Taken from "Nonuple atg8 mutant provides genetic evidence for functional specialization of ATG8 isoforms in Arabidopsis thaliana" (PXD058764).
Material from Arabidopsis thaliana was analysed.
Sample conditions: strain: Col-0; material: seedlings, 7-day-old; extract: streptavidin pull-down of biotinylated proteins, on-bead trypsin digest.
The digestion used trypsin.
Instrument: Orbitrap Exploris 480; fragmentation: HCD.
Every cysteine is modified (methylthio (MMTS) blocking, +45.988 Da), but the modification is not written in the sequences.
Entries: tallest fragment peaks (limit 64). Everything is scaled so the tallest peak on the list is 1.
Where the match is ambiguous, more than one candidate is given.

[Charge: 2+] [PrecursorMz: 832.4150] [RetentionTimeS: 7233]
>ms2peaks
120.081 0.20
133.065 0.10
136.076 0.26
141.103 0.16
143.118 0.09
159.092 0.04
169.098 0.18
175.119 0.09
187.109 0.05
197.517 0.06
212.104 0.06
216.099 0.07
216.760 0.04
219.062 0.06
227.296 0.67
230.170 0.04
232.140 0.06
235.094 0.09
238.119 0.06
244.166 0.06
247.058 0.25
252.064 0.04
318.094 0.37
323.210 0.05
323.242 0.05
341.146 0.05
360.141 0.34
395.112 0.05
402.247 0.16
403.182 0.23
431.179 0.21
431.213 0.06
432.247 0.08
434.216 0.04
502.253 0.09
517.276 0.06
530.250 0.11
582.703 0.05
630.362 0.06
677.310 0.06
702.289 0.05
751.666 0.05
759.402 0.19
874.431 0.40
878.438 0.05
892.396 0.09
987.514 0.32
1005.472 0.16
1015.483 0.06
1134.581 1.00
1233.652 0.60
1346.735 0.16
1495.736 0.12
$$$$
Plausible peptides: {"APCIVFIDEIDAVGR": 0.99}
Chemical formula: C73H118N18O22S2
Calculated mass: 1662.8109 Da
Error: +2.7 ppm
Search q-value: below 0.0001
Precursor neutral mass: 1662.815 Da
Fragment ions: y1 (175.119), y2 (232.140), y4 (402.247), y5 (517.276), y6 (630.362), y7 (759.402), y8 (874.431), y9 (987.514), y10 (1134.581), y11 (1233.652), y12 (1346.735), y13 (1495.736), b2 (169.098), b3 (318.094), b4 (431.179), b5 (530.250), a2 (141.103), a4 (403.182), a5 (502.253), int. PC-CO (219.062), int. PC (247.058), int. PCI (360.141), F immonium (120.081)